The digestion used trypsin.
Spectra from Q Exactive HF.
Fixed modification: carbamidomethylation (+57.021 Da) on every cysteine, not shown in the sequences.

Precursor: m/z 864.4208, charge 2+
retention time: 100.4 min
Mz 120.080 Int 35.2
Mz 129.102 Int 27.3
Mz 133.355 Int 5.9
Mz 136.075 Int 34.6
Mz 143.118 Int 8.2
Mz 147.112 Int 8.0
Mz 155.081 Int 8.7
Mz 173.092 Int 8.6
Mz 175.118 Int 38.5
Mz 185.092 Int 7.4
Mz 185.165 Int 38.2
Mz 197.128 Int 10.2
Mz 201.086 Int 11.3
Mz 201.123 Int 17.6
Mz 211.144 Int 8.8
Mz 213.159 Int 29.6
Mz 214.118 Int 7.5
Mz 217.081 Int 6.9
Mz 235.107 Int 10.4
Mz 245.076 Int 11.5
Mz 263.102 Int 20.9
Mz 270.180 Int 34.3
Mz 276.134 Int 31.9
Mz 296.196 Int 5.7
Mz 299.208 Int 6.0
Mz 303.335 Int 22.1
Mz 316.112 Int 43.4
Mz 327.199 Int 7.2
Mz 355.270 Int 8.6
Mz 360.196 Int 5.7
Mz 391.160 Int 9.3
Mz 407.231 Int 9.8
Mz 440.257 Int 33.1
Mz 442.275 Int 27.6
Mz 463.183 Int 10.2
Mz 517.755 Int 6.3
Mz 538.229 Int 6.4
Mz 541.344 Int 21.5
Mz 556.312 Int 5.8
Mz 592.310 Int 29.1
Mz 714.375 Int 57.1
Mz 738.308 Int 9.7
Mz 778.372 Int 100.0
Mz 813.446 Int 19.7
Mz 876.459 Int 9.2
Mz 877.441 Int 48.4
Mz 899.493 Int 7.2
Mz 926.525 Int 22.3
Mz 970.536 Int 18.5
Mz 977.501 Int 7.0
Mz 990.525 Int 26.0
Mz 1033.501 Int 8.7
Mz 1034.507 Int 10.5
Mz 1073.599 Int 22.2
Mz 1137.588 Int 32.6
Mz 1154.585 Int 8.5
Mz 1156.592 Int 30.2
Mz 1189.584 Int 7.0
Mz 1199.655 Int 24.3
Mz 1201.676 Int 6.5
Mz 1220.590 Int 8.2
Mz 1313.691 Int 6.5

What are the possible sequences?
AEDFQFLVGEGQM[Oxidation]LK
Probability correct: 99%

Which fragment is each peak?
- 147.112: y1+
- 407.231: y3+
- 592.310: y5+
- 778.372: y7+
- 877.441: y8+
- 990.525: y9+
- 1137.588: y10+
- 201.086: b2+
- 316.112: b3+
- 463.183: b4+
- 738.308: b6+
- 129.102: y1-H2O+
- 714.375: y7-CH4SO+
- 813.446: y8-CH4SO+
- 926.525: y9-CH4SO+
- 1073.599: y10-CH4SO+
- 173.092: a2+
- 270.180: internal LVG
- 391.160: internal DFQ
- 538.229: internal DFQF
- 120.080: imm(F)

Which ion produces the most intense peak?
The annotation at m/z 778.372 is y7+, which stands for the last 7 residues (GEGQMLK), charge 1+.

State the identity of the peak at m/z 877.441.
m/z 877.441 is identified as y8+, representing the last 8 residues (VGEGQMLK), charge 1+.

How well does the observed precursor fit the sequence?
With a calculated m/z of 864.4191, the error comes to +2.0 ppm.

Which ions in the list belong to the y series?
y1, y3, y5, y7, y8, y9 and y10.